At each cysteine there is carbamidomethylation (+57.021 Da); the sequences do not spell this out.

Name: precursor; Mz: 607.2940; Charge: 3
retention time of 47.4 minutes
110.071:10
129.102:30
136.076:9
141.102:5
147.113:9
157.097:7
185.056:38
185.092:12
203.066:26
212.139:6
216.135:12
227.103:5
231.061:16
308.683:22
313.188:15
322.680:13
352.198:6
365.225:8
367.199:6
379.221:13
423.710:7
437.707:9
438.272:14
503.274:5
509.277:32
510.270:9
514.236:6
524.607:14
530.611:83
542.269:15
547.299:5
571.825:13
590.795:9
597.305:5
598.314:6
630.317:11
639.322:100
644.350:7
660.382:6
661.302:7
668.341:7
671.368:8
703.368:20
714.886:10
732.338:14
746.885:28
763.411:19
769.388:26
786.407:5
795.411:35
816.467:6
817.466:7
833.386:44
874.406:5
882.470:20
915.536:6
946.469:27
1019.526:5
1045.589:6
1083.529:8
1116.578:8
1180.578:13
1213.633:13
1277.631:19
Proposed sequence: DDPSKPPHLTAFM(ox)GYK
Est. probability: 99%
Formula: C82H122N20O25S | Calculated mass: 1818.8611 Da | Explained intensity: 76% | Protein: Ribosomal protein RPL3 (RPL3, A0A125YQV2) | Organism: Toxoplasma gondii | Observed mass: 1818.860 Da | Order not shown by the fragments: G14-Y15
Peak assignments: y1 at 147.11, y3 at 367.20, y4 at 514.24, y5 at 661.30, y6 at 732.34, y7 at 833.39, y8 at 946.47, y9 at 1083.53, y9++ at 542.27, y10 at 1180.58, y10++ at 590.80, y11 at 1277.63, y11++ at 639.32, y12++ at 703.37, y13++ at 746.89, y14++ at 795.41, y14+++ at 530.61, b2 at 231.06, b8 at 874.41, b8++ at 437.71, y1-H2O at 129.10, y5-CH4SO at 597.31, y6-CH4SO at 668.34, y7-CH4SO at 769.39, y8-CH4SO at 882.47, y9-CH4SO at 1019.53, y9-CH4SO++ at 510.27, y10-CH4SO at 1116.58, y11-CH4SO at 1213.63, y11-H2O++ at 630.32, y12-CH4SO++ at 671.37, y13-CH4SO++ at 714.89, y14-CH4SO++ at 763.41, y14-H2O++ at 786.41, a2 at 203.07, internal PS-CO at 157.10, internal PS at 185.09, internal SK at 216.14, internal PSK at 313.19, internal HLT at 352.20, internal PSKPPH at 644.35, immonium H at 110.07, immonium Y at 136.08

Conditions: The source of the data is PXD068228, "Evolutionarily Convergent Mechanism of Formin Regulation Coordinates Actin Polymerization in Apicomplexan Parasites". The origin of the sample is Toxoplasma gondii ME49. Sample details: strain: ME49; extract: in-gel tryptic digest. Digestion: trypsin. Mass spectrometer: Orbitrap Eclipse.